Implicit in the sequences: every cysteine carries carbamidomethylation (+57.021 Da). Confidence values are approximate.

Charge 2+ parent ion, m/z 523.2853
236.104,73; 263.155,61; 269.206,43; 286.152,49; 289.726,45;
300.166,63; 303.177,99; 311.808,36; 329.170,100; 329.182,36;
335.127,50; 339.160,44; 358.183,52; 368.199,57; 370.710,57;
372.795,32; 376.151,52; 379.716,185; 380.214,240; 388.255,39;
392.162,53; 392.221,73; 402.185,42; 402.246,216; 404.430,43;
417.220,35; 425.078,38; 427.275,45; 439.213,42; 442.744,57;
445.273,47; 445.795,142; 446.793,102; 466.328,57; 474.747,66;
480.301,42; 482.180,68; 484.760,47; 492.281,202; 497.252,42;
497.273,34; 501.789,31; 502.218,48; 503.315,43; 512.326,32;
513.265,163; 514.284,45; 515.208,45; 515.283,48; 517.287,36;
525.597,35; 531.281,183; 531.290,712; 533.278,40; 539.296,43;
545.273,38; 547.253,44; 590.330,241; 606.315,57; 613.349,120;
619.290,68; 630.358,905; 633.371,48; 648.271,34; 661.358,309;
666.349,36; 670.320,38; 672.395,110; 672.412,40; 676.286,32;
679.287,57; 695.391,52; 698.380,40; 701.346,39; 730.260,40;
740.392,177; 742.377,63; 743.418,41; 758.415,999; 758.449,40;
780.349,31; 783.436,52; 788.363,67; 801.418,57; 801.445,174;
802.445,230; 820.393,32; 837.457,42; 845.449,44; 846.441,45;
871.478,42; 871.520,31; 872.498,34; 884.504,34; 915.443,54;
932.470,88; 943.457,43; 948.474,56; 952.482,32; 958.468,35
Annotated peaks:
y2-NH3	286.15
y2	303.18
int SLQ	329.18
y6-H2O 2+	370.71
y6 2+	379.72
y3	402.25
b5-H2O	497.27
precursor-H2O 2+	514.28
b5	515.28
y4	531.29
y5	630.36
y6	758.42
Possible identities:
1. SSLQVEVQR [98%]
Elemental formula: C43H76N14O16 | Theoretical neutral mass: 1044.5564 Da | Mass error: -0.3 ppm | Intensity explained: 36% | Bond coverage: 5 of 8 | Source protein: Hypothetical polysaccharide accessory transport protein (BruAb2_0100, Q579Y3) | Protein positions: 453-461 | Measured neutral mass: 1044.556 Da

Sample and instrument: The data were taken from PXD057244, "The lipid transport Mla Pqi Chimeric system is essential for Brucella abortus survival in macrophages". This one is from Brucella abortus. The sample: material: cell lysate; extract: Strep-tag affinity pull-down of MpcA (MagStrep XT beads). The digesting enzyme was trypsin. Data acquired on timsTOF Pro.